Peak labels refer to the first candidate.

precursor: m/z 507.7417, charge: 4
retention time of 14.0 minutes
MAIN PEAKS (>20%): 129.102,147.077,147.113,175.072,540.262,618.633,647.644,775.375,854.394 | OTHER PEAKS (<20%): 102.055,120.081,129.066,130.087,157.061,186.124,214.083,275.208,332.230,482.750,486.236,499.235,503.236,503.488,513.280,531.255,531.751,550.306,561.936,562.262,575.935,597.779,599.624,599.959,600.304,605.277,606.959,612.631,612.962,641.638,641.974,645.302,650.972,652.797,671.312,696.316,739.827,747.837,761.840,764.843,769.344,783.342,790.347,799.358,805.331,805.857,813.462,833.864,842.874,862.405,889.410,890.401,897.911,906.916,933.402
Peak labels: y1 at 147.113, y2 at 275.208, y3 at 332.230, y5 at 550.306, y8 2+ at 482.750, y9 2+ at 540.262, y10 2+ at 597.779, y11 2+ at 671.312, y14 3+ at 561.936, y15 3+ at 599.624, y16 3+ at 618.633, y17 3+ at 647.644, b2 at 175.072, b13 2+ at 739.827, b14 2+ at 783.342, y1-H2O at 129.102, y1-NH3 at 130.087, y9-H2O 2+ at 531.255, y9-NH3 2+ at 531.751, b2-H2O at 157.061, b3-H2O at 214.083, a2 at 147.077, prec-H2O 4+ at 503.236, prec-NH3 4+ at 503.488, internal GK at 186.124, immonium E at 102.055, immonium F at 120.081, y15 3+ isotope at 599.959
Possible identities:
#1 SSGIRADFDDREESMGKK (99%)
Modified residues: none; Molecular formula: C82H134N26O32S; Backbone bonds with an ion: 13 of 17; Protein: Threonine--tRNA ligase (thrS, Q6M057); Species: Methanococcus maripaludis; Neutral mass: 2026.938 Da; Order not fixed by the main ion series: R5-D7, R11-E13

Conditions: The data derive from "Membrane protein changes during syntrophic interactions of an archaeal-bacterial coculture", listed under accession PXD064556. Species in the dataset: Nitratidesulfovibrio vulgaris str. Hildenborough and Methanococcus maripaludis S2. The sample: treatment: monoculture; material: whole cells; medium: CCMA medium, anaerobic, 37 °C; time: stationary phase. For digestion, trypsin was used. Instrument = Orbitrap Exploris 480; fragmentation = HCD.